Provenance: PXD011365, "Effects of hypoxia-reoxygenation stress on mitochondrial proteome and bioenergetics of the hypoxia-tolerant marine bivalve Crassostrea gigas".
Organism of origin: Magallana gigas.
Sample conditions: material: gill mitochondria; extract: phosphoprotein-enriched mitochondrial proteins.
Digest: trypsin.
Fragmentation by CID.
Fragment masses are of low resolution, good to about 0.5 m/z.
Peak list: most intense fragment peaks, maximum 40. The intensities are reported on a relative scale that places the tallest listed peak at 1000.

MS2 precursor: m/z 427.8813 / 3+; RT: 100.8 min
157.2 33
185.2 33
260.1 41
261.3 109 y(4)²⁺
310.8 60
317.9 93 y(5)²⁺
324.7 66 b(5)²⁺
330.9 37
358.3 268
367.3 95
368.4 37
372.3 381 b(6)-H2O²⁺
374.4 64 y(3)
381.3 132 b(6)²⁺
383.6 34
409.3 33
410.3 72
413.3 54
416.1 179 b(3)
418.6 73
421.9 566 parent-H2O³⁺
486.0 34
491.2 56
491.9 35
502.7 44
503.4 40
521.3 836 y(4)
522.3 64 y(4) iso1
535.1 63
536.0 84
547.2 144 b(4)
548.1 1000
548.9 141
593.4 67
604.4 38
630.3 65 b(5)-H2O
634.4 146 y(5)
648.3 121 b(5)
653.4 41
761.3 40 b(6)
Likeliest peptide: DHYMTLFNLK (very strong)
PTMs: none; Elemental formula: C59H88N14O16S; Calculated monoisotopic mass: 1280.6223 Da; Precursor mass error: -0.2 ppm; Matched intensity: 54%; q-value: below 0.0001; Stretches of unproven order: D1-Y3, N8-K10